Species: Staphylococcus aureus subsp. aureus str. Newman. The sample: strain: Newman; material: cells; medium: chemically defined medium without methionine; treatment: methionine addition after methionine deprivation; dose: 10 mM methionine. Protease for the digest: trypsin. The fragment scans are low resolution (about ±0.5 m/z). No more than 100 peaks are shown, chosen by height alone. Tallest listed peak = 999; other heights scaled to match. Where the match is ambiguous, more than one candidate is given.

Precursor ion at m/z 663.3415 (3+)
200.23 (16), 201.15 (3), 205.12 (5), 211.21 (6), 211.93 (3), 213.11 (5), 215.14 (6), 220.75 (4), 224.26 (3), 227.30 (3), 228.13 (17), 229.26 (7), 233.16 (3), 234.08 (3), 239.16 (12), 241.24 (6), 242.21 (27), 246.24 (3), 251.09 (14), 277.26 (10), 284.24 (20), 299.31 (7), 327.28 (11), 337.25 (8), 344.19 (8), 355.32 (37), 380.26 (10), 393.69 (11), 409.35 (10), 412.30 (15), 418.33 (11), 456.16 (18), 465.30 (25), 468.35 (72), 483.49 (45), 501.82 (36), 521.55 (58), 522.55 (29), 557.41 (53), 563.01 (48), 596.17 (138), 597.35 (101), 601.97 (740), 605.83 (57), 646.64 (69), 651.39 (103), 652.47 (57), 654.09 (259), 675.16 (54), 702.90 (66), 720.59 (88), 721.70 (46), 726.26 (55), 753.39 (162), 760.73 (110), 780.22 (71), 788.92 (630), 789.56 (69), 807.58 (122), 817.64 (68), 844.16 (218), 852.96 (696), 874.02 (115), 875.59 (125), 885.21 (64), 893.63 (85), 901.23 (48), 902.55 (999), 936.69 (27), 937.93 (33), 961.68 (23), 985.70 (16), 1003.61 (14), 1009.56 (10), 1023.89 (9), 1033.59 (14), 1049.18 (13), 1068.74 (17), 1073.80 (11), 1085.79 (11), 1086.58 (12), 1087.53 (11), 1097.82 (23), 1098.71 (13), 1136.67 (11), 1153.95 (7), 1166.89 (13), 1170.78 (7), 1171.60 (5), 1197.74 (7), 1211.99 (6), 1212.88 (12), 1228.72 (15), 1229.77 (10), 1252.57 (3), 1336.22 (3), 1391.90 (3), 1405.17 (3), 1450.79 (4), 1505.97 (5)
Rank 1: AIVQATTHYQDYELIGR(+10.01) [99%]
PTMs: a heavy SILAC label on R17
Calculated mass: 1987.0039 Da
Precursor mass error: -0.6 ppm
Explained intensity: 69%
Bonds covered: 9 of 16
Protein's organism: Staphylococcus aureus
Measured neutral mass: 1987.003 Da
What each peak is:
y2 +GR(+10.01) 242.21
y3 +I 355.32
y4 +L 468.35
y7 +DYE 875.59
y11++ 702.90
y12++ +T 753.39
y13++ +A 788.92
y14++ +Q 852.96
y15+++ +V 601.97
b5 483.49
b10++ 557.41
b14++ 817.64
b15++ +I 874.02
y14-H2O++ 844.16
y15-H2O+++ 596.17
b5-H2O 465.30
b11-H2O++ 605.83
y6 or b13++ 760.73
b16-H2O++ or y15-H2O++ 893.63
y15++ or b16++ 902.55